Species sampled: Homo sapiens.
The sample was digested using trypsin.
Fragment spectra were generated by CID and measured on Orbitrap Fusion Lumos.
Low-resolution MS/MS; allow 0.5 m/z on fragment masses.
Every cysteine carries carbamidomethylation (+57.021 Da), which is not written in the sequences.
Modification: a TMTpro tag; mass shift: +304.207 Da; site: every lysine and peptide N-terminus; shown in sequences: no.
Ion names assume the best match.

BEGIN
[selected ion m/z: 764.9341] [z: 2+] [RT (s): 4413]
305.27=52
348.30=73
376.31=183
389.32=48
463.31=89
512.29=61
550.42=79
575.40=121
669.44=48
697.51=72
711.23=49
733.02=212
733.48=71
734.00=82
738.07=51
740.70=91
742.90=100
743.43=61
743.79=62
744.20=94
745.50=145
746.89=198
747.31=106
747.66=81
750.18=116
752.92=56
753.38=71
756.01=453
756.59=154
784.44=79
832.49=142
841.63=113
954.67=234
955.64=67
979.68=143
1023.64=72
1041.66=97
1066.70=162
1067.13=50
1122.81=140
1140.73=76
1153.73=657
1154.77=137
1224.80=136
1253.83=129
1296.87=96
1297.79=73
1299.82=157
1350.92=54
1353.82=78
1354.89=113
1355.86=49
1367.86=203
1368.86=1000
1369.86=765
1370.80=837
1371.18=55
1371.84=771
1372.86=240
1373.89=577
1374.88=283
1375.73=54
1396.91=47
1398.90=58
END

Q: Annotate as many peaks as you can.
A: a1 = 348.30, b1 = 376.31, y3 = 389.32, b2 = 463.31, b3 = 550.42, y5 = 575.40, a4 = 669.44, b4 = 697.51, y7 = 745.50, p-18^2+ = 756.01, b5 = 784.44, y8 = 832.49, b6 = 841.63, b7 = 954.67, b7 isotope = 955.64, y9 = 979.68, b8-18 = 1023.64, b8 = 1041.66, y10 = 1066.70, b9-18 = 1122.81, b9 = 1140.73, y11 = 1153.73, y11 isotope = 1154.77, b10 = 1253.83, b11 = 1354.89, b11 isotope = 1355.86

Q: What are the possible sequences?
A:
#1 ASSFSGISVLTR, 0.99

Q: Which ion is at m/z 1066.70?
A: That peak, m/z 1066.70, is y10: the last 10 residues (SFSGISVLTR), charge 1+.

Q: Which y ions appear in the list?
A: y3, y5, y7, y8, y9, y10 and y11.